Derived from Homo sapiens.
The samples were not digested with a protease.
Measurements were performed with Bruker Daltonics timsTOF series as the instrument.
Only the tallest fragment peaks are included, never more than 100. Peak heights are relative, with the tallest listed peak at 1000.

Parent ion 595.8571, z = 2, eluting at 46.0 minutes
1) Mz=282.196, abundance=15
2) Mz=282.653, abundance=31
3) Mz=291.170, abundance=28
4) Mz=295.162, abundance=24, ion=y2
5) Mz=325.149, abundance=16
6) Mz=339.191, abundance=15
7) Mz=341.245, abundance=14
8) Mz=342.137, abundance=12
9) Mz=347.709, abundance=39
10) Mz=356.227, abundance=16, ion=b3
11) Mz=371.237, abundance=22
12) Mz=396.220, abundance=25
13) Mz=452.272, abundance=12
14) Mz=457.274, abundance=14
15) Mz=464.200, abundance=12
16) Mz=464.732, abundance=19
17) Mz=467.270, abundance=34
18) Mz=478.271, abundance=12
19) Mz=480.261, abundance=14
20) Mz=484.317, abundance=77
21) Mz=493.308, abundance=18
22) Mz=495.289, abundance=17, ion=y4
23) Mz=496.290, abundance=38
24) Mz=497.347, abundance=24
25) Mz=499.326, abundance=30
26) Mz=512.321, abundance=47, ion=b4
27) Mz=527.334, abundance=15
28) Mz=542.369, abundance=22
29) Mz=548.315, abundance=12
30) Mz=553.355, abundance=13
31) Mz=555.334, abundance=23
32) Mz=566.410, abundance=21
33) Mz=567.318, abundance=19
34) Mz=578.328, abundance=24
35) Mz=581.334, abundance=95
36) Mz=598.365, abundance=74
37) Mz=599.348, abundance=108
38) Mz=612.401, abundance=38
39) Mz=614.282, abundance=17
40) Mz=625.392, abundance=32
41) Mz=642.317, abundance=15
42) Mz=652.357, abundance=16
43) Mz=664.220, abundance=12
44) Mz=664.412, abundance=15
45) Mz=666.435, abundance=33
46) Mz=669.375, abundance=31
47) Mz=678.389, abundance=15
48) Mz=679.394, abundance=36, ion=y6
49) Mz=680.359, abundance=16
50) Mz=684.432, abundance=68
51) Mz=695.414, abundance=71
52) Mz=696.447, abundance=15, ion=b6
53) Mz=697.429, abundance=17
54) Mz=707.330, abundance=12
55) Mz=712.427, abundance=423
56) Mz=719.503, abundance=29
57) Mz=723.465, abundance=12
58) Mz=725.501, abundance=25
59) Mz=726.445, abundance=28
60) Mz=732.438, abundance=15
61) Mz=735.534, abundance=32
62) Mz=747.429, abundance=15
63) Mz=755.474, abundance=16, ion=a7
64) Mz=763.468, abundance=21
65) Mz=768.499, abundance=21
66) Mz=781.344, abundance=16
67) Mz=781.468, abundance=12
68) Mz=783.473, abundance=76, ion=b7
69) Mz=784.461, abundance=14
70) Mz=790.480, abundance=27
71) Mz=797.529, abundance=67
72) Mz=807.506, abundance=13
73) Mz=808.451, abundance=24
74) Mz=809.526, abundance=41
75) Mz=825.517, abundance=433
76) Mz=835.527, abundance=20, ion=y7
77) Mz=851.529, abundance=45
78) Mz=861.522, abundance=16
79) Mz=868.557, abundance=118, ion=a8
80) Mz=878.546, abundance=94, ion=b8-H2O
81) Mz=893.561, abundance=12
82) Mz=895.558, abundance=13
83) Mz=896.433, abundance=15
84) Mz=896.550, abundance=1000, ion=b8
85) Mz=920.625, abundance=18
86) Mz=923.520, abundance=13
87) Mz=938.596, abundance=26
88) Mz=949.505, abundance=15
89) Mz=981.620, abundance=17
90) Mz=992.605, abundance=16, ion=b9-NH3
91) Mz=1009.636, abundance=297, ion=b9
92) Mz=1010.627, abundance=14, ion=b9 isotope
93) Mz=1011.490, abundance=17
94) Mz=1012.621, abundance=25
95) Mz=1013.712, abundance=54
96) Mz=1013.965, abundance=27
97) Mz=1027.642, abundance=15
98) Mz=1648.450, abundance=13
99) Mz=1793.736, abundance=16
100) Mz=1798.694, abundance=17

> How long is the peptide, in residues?
It has 10 residues.

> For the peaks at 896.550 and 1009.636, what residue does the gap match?
Peak-to-peak difference 113.086; matches leucine or isoleucine (L/I), residue mass 113.084.

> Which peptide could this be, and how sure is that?
LEIRALSLIY
Confidence in the match: probable
Other possibilities: KVANVSLLALY, outside chance
Another sequence also explains some of the peaks.

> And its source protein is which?
UDP-N-acetylglucosamine transferase subunit ALG13 (ALG13, Q9NP73), residues 301 to 310.

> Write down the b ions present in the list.
b3, b4, b6, b7, b8 and b9.

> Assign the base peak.
m/z 896.550 represents b8, namely the first 8 residues (LEIRALSL), charge 1+.

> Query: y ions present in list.
y2, y4, y6 and y7.